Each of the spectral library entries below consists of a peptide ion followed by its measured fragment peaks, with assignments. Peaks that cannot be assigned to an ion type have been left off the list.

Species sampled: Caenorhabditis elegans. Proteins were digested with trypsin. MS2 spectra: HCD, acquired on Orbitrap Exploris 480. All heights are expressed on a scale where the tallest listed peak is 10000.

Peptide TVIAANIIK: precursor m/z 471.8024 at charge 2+
> 129.102 364 (y1-H2O)
> 130.086 131 (y1-NH3)
> 147.112 258 (y1)
> 157.133 188 (internal-IA-CO)
> 173.128 10000 (a2)
> 183.112 109 (b2-H2O)
> 185.127 325 (internal-IA)
> 186.086 145 (internal-AN)
> 201.122 3220 (b2)
> 228.134 116 (internal-NI)
> 257.123 446 (internal-AAN)
> 260.196 386 (y2)
> 299.169 334 (internal-ANI)
> 314.206 265 (b3)
> 341.217 101 (internal-NII)
> 370.207 1490 (internal-IAAN)
> 371.743 206 (y7(2+))
> 373.279 201 (y3)
> 412.253 161 (internal-ANII)
> 438.270 175 (b5-H2O)
> 487.320 302 (y4)
> 558.358 1050 (y5)
> 629.395 2939 (y6)
> 742.478 5459 (y7)
Confidence: confident, 99%

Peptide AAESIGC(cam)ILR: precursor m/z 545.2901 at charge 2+
> 133.042 992 (imm C(cam))
> 143.081 4502 (b2)
> 175.118 1902 (y1)
> 270.108 406 (internal-AES-H2O)
> 272.123 979 (b3)
> 288.118 376 (internal-AES)
> 288.201 1305 (y2)
> 331.141 725 (internal-IGC(cam))
> 341.143 1503 (b4-H2O)
> 359.153 952 (b4)
> 401.284 576 (y3)
> 561.317 1160 (y4)
> 618.337 10000 (y5)
> 731.421 2739 (y6)
> 818.451 5825 (y7)
> 929.487 718 (y8-H2O)
> 947.491 2634 (y8)
Confidence: confident, 99%

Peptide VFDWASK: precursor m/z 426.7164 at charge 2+
> 120.080 10000 (imm F)
> 129.102 1191 (y1-H2O)
> 130.086 371 (y1-NH3)
> 147.113 1035 (y1)
> 159.091 1371 (imm W)
> 216.134 805 (y2-H2O)
> 219.148 7007 (a2)
> 234.144 4607 (y2)
> 247.143 1096 (b2)
> 274.118 839 (internal-DW-CO)
> 302.112 1390 (internal-DW)
> 305.181 1923 (y3)
> 373.152 921 (internal-DWA)
> 449.183 1045 (internal-FDW)
> 491.260 3044 (y4)
> 589.261 547 (y5-NH3)
> 606.285 6694 (y5)
> 735.346 509 (y6-H2O)
> 753.353 7969 (y6)
Confidence: confident, 99%